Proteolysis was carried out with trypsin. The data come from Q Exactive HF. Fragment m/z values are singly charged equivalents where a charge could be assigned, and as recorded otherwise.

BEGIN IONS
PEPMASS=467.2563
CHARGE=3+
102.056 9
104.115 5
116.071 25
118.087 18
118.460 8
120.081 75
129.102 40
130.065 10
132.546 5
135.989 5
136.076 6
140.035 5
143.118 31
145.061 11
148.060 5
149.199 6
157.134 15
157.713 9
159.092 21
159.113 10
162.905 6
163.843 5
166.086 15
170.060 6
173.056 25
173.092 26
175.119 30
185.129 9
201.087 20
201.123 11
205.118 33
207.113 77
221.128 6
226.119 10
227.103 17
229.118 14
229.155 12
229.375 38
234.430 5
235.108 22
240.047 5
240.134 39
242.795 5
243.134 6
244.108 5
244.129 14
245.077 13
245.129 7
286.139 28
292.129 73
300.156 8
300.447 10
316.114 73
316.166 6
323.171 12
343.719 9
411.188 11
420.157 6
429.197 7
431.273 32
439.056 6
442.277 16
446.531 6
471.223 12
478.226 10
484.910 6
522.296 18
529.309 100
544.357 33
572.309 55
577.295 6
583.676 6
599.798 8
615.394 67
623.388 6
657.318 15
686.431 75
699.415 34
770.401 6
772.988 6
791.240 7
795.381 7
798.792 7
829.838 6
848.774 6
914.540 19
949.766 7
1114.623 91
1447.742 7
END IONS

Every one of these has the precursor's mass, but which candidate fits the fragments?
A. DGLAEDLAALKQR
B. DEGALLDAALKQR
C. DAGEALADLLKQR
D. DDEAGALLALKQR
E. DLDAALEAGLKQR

A, DGLAEDLAALKQR. Matching the b and y ions to the spectrum gives 11 for A, 8 for B, 3 for C, 4 for D and 5 for E.

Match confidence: 99%
Peak annotations: E immonium 102.056; a2 145.061; b2 173.056; y1 175.119; b3 286.139; internal DLA 300.156; internal AED 316.114; y6++ 343.719; internal LAED 429.197; y3 431.273; y9++ 522.296; y4 544.357; y5 615.394; y6 686.431; y8 914.540; y10 1114.623